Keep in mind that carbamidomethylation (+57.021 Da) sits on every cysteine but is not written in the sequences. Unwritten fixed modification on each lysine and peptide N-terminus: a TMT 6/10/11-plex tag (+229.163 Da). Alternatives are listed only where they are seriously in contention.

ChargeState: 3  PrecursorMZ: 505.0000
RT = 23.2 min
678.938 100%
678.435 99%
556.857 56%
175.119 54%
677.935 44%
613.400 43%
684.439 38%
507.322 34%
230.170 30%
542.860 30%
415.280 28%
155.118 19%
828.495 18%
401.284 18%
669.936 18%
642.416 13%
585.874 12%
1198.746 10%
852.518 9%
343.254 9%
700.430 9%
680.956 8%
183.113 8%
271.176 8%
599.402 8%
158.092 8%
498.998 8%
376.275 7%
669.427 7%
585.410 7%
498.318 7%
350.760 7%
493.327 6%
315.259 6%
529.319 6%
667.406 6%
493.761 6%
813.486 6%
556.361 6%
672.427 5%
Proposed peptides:
1. LKEPSVLLR - 99%
PTMs: only the fixed ones
Molecular formula: C64[13C]8H127N15[15N]2O17
Calculated monoisotopic mass: 1511.9805 Da
Precursor mass error: -1.5 ppm
Bond coverage: 7 of 8
Explained peaks: b6++ (556.857), y1 (175.119), b7++ (613.400), y6 (684.439), b5++ (507.322), cleaved tag (230.170), b3++ (415.280), y3 (401.284), b8++ (669.936), y8++ (585.874), b1 (343.254), y2-NH3 (271.176), y1-NH3 (158.092), prec-H2O+++ (498.998), b5-H2O++ (498.318), b2++ (350.760), a1 (315.259), y6-NH3 (667.406), y7 (813.486)

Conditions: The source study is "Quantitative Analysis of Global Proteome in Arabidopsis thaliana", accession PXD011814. The sample originates from Arabidopsis thaliana. Experimental condition: material: seedling. Digest: trypsin. Instrument = Q Exactive; fragmentation = HCD.